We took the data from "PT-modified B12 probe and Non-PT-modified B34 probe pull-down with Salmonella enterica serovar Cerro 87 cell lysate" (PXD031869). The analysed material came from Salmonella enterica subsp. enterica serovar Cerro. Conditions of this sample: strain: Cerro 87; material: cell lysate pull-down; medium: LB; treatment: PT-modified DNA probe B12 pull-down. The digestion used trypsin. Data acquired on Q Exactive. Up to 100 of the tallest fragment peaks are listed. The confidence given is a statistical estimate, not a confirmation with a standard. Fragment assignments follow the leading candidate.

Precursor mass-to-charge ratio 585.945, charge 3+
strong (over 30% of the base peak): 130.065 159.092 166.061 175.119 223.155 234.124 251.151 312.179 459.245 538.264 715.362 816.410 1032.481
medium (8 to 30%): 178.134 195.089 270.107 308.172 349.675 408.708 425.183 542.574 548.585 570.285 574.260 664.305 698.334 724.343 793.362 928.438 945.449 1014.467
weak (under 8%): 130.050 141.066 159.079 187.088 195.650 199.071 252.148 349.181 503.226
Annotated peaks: 251.15: b2; 816.41: y6; 159.09: immonium W; 175.12: y1; 715.36: y5; 459.25: y3; 1032.48: y8; 223.16: a2; 538.26: b5; 312.18: y2; 698.33: y5-NH3; 724.34: b6; 945.45: y7; 793.36: b7-H2O; 308.17: b3; 928.44: y7-NH3; 570.29: y4-NH3; 408.71: y6++; 349.68: y5-NH3++; 1014.47: y8-H2O; 195.09: internal HG
Potential peptides:
1) LHGTEWSETQQFHR (prob. 99%)
Elemental formula: C77H110N24O24
Theoretical neutral mass: 1754.8125 Da
Backbone bonds with an ion: 10 of 13
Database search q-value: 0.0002
Neutral mass: 1754.813 Da
Order taken from the database: L1-H2, T4-E5